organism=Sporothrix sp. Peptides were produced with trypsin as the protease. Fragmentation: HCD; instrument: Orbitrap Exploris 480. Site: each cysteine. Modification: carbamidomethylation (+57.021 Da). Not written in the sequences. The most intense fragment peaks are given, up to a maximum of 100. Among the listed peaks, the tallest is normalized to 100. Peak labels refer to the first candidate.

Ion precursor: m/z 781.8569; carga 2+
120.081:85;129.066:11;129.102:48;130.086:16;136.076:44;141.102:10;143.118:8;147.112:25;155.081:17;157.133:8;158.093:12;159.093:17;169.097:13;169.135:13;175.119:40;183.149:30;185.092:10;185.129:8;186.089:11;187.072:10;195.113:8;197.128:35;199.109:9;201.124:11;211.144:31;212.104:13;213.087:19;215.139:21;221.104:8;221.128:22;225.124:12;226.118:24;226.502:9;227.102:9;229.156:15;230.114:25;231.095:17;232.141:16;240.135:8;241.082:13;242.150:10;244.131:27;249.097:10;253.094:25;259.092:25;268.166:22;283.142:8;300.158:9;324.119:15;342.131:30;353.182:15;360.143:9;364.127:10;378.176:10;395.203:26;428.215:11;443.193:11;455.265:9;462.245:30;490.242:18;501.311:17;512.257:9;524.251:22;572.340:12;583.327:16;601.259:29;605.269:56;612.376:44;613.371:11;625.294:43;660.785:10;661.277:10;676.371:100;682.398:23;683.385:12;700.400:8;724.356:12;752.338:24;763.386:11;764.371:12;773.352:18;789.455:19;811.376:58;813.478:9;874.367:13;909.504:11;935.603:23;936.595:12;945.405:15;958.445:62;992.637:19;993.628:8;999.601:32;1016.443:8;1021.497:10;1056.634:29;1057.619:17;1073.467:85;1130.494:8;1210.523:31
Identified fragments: 175.12: y1, 232.14: y2, 395.20: y3, 524.25: y4, 625.29: y5, 811.38: y6, 958.45: y7, 1073.47: y8, 1210.52: y9, 225.12: b2, 353.18: b3, 490.24: b4, 605.27: b5, 752.34: b6, 158.09: y1-17, 378.18: y3-17, 197.13: a2, 462.25: a4, 120.08: immonium F, 136.08: immonium Y, 159.09: immonium W
Best candidate: [Gln->pyro-Glu]-QIQHDFWTEYGR
Est. probability: 99%
PTMs: cyclisation to pyroglutamate on the N-terminus
Chemical formula: C72H95N19O21
Order not fixed by the main ion series: Q1-I2